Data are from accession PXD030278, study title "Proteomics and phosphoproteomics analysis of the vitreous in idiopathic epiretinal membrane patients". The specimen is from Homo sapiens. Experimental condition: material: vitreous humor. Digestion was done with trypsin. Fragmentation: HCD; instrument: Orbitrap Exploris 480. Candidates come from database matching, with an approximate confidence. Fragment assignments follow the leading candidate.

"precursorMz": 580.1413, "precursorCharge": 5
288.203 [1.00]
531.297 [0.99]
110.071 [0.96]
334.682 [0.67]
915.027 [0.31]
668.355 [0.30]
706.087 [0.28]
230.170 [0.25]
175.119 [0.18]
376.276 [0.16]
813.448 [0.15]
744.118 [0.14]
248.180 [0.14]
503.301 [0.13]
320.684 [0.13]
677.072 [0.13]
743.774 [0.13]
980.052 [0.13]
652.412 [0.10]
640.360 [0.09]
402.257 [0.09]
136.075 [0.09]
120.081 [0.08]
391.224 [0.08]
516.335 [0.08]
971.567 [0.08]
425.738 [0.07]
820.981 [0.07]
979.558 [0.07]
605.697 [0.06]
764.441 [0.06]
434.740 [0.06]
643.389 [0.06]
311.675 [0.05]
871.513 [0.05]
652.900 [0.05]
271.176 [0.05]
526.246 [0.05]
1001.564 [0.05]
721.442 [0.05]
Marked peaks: imm H (110.071), y1+ (175.119), cleaved tag (230.170), y2-NH3+ (271.176), y2+ (288.203), b4++ (334.682), b5++ (391.224), b2+ (402.257), b6-H2O++ (425.738), b6++ (434.740), a3+ (503.301), int(PALED) (526.246), b3+ (531.297), y12+++ (605.697), a4+ (640.360), y13+++ (643.389), b4+ (668.355), y14+++ (677.072), y15+++ (706.087), y16+++ (743.774), y7+ (813.448)
Proposed peptide: [TMT6plex]-ATEHLSTLSEK[TMT6plex]AK[TMT6plex]PALEDLR, secure
Molecular formula: C119[13C]12H221N30[15N]3O39
Calculated mass: 2895.6638 Da
Mass error: +2.2 ppm
Explained intensity: 75%
Bond coverage: 10 of 19
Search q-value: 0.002
Neutral mass: 2895.670 Da